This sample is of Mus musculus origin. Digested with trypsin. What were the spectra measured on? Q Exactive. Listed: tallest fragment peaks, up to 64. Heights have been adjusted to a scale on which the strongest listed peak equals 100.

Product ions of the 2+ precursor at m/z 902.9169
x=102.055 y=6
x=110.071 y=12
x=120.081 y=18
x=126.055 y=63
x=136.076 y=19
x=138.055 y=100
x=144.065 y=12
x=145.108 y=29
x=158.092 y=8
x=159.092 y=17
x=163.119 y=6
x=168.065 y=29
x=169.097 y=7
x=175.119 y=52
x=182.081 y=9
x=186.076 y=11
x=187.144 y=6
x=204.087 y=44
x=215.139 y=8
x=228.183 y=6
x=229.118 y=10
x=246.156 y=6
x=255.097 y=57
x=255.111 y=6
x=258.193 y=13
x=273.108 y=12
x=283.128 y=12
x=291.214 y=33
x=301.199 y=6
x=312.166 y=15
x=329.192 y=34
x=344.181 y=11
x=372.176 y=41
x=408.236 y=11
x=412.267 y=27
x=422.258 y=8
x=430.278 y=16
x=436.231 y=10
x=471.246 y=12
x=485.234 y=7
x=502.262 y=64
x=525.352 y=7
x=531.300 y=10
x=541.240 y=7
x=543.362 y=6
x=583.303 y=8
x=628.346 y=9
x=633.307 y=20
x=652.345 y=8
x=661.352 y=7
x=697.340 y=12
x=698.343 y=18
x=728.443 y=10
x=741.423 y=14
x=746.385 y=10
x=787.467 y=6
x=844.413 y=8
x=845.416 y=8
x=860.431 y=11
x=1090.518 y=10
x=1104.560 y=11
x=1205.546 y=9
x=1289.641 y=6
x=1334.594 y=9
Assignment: [+42.0106]-TEVVEDTENLMPTER (prob. 99%)
Modifications: acetylation on the N-terminus; Precursor mass error: -0.2 ppm; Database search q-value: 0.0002; Source protein: Uncharacterized protein (4933402J07Rik, Q3V0R6); Protein's organism: Mus musculus; Residues the ladder does not order: T7-E8, P12-E14
Peak labels:
x=102.055 y=6 = imm. E
x=110.071 y=12 = unassigned
x=120.081 y=18 = unassigned
x=126.055 y=63 = unassigned
x=136.076 y=19 = unassigned
x=138.055 y=100 = unassigned
x=144.065 y=12 = b1
x=145.108 y=29 = unassigned
x=158.092 y=8 = y1-NH3
x=159.092 y=17 = unassigned
x=163.119 y=6 = unassigned
x=168.065 y=29 = unassigned
x=169.097 y=7 = unassigned
x=175.119 y=52 = y1
x=182.081 y=9 = unassigned
x=186.076 y=11 = unassigned
x=187.144 y=6 = unassigned
x=204.087 y=44 = unassigned
x=215.139 y=8 = unassigned
x=228.183 y=6 = unassigned
x=229.118 y=10 = unassigned
x=246.156 y=6 = unassigned
x=255.097 y=57 = b2-H2O
x=255.111 y=6 = unassigned
x=258.193 y=13 = unassigned
x=273.108 y=12 = b2
x=283.128 y=12 = unassigned
x=291.214 y=33 = unassigned
x=301.199 y=6 = unassigned
x=312.166 y=15 = unassigned
x=329.192 y=34 = unassigned
x=344.181 y=11 = a3
x=372.176 y=41 = b3
x=408.236 y=11 = unassigned
x=412.267 y=27 = unassigned
x=422.258 y=8 = unassigned
x=430.278 y=16 = unassigned
x=436.231 y=10 = unassigned
x=471.246 y=12 = b4
x=485.234 y=7 = y4-NH3
x=502.262 y=64 = y4
x=525.352 y=7 = unassigned
x=531.300 y=10 = unassigned
x=541.240 y=7 = unassigned
x=543.362 y=6 = unassigned
x=583.303 y=8 = unassigned
x=628.346 y=9 = unassigned
x=633.307 y=20 = y5
x=652.345 y=8 = unassigned
x=661.352 y=7 = unassigned
x=697.340 y=12 = unassigned
x=698.343 y=18 = unassigned
x=728.443 y=10 = unassigned
x=741.423 y=14 = unassigned
x=746.385 y=10 = y6
x=787.467 y=6 = unassigned
x=844.413 y=8 = unassigned
x=845.416 y=8 = unassigned
x=860.431 y=11 = y7
x=1090.518 y=10 = y9
x=1104.560 y=11 = unassigned
x=1205.546 y=9 = y10
x=1289.641 y=6 = unassigned
x=1334.594 y=9 = y11